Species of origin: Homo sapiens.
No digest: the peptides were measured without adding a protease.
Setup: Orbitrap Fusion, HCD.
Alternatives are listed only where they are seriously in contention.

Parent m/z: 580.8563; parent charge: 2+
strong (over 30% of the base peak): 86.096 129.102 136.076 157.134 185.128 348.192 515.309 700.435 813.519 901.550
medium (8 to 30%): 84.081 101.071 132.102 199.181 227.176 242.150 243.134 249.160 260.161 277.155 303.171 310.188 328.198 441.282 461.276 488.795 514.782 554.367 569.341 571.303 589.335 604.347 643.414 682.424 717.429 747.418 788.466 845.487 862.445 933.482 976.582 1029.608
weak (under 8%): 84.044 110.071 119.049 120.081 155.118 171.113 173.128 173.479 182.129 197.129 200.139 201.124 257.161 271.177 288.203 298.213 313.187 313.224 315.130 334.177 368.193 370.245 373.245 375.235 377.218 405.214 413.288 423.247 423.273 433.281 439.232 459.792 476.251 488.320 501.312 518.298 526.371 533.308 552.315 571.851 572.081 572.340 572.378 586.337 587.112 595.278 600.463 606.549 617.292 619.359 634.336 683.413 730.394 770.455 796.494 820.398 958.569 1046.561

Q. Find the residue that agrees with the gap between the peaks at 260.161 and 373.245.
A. Gap 113.084: leucine or isoleucine (L/I), residue mass 113.084.

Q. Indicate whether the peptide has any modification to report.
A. Nope.

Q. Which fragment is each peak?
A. 132.102 -> y1+ +L, 260.161 -> y2+ +Q, 373.245 -> y3+ +I, 572.378 -> y5+ +KA, 643.414 -> y6+ +A, 700.435 -> y7+ +G, 813.519 -> y8+ +L, 976.582 -> y9+ +Y, 488.795 -> y9++, 185.128 -> b2+ +AL, 348.192 -> b3+ +Y, 461.276 -> b4+ +L, 518.298 -> b5+ +G, 589.335 -> b6+ +A, 717.429 -> b7+ +K, 788.466 -> b8+ +A, 901.550 -> b9+ +I, 1029.608 -> b10+ +Q, 515.309 -> b10++, 242.150 -> y2-H2O+, 243.134 -> y2-NH3+, 683.413 -> y7-NH3+, 796.494 -> y8-NH3+, 770.455 -> b8-H2O+, 157.134 -> a2+, 433.281 -> a4+, 571.851 -> precursor-H2O++, 572.340 -> precursor-NH3++, 171.113 -> internal-LG, 200.139 -> internal-AK, 249.160 -> internal-LY-CO, 257.161 -> internal-GAK, 271.177 -> internal-AKA, 277.155 -> internal-LY, 313.187 -> internal-AIQ, 313.224 -> internal-KAI, 328.198 -> internal-GAKA, 334.177 -> internal-YLG, 370.245 -> internal-LGAK, 405.214 -> internal-YLGA, 441.282 -> internal-KAIQ, 84.044 -> Imm-Q-NH3, 84.081 -> Imm-K-NH3, 86.096 -> Imm-L/I, 101.071 -> Imm-Q, 136.076 -> Imm-Y

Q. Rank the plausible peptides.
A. ALYLGAKAIQL
Probability correct: 0.99

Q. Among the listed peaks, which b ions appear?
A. b2, b3, b4, b5, b6, b7, b8, b9 and b10.

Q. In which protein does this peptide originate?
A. Anaphase-promoting complex subunit 7 (ANAPC7, Q9UJX3), residues 324 to 334.

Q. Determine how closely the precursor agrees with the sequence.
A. The computed m/z is 580.8555; the error is therefore +1.3 ppm.

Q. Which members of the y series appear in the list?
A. y1, y2, y3, y5, y6, y7, y8 and y9.